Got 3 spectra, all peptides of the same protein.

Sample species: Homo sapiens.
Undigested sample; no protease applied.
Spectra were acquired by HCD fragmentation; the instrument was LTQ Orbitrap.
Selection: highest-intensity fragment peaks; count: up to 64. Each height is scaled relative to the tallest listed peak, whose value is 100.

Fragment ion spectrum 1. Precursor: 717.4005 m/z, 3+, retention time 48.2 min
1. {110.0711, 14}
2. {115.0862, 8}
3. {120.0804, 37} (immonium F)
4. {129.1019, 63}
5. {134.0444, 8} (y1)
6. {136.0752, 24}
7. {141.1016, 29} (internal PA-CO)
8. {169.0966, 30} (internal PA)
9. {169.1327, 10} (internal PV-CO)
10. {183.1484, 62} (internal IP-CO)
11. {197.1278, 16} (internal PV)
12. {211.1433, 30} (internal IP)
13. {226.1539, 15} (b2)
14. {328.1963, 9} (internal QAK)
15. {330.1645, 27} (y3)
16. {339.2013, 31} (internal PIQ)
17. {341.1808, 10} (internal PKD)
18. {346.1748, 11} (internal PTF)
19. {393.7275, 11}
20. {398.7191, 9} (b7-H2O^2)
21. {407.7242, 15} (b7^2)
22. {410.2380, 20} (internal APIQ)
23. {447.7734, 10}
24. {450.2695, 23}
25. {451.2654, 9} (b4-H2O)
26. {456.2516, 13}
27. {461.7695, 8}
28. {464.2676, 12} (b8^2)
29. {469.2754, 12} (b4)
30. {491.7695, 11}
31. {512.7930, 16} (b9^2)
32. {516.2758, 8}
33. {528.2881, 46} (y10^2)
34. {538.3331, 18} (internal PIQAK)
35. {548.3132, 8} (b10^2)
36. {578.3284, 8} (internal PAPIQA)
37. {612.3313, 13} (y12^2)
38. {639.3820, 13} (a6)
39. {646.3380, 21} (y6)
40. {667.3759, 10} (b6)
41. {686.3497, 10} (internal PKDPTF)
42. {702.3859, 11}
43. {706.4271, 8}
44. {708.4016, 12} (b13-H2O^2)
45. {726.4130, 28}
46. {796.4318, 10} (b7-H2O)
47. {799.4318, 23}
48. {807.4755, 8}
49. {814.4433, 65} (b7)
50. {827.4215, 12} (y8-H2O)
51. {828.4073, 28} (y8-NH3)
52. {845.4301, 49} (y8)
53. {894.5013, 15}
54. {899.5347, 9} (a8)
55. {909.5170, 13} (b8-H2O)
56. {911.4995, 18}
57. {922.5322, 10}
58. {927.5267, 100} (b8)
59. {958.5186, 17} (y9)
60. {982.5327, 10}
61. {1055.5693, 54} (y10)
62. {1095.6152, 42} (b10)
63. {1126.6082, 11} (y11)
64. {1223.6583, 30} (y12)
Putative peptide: KPKDPTFIPAPIQAKTSPVD (99%)

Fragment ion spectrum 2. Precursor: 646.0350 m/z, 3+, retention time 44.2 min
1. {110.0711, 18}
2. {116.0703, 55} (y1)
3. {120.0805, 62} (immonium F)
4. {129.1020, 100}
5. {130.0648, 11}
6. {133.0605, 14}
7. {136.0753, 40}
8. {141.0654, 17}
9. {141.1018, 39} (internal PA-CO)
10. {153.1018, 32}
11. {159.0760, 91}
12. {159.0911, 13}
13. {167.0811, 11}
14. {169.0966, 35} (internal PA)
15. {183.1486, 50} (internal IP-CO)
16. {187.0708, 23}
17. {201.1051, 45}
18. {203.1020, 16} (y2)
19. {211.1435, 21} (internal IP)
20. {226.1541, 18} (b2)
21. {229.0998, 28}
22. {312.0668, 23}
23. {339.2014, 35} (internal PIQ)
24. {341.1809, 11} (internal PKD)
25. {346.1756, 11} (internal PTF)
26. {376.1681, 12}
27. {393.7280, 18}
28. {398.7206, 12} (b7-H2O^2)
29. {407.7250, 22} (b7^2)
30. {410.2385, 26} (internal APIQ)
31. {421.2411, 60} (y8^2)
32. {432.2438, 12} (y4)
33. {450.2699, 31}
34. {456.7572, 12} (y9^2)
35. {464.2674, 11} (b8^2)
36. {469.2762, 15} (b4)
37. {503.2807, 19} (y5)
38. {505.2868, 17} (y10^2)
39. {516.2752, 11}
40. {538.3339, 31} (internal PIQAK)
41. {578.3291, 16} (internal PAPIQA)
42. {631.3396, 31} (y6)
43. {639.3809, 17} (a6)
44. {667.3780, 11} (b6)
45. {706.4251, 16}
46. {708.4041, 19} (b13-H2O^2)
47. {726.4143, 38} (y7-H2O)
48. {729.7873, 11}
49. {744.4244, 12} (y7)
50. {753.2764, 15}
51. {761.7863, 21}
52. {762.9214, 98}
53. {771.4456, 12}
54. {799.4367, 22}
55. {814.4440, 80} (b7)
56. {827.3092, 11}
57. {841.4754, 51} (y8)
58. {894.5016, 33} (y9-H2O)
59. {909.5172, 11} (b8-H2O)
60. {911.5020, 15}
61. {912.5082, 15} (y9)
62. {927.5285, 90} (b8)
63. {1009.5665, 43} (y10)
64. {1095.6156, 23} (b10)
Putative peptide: KPKDPTFIPAPIQAKTSP (99%)

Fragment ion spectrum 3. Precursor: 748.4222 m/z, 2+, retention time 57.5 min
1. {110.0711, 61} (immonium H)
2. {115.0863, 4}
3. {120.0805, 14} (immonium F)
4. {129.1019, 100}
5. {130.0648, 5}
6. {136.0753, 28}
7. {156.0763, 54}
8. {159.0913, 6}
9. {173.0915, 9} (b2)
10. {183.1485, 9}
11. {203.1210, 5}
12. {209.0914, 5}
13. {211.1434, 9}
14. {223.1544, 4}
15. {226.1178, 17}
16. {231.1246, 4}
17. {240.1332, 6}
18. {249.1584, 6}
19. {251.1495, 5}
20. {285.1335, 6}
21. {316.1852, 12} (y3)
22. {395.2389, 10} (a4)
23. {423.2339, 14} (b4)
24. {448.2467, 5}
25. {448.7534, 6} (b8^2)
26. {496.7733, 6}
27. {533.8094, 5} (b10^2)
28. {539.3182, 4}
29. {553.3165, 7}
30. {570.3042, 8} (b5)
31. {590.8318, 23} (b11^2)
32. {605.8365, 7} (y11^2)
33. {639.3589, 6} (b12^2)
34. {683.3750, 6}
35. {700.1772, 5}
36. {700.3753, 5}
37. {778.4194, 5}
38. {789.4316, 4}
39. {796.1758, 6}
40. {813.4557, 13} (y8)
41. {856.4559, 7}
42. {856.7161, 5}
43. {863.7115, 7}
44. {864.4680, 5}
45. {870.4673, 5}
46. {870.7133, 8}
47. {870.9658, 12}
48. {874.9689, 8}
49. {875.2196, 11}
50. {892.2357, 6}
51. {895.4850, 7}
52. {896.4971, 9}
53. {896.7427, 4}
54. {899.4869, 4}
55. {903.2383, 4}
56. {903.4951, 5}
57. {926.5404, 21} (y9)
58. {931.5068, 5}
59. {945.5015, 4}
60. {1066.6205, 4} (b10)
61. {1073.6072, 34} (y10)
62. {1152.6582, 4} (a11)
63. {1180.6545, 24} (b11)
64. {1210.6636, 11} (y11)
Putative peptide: TALHFLGRVANPLS (99%)

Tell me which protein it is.
Angiotensinogen (AGT, P01019).

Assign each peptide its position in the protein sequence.
KPKDPTFIPAPIQAKTSP (52-69), KPKDPTFIPAPIQAKTSPVD (52-71), TALHFLGRVANPLS (461-474).

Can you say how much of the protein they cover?
The peptides cover 34 of the 476 residues, i.e. 7%.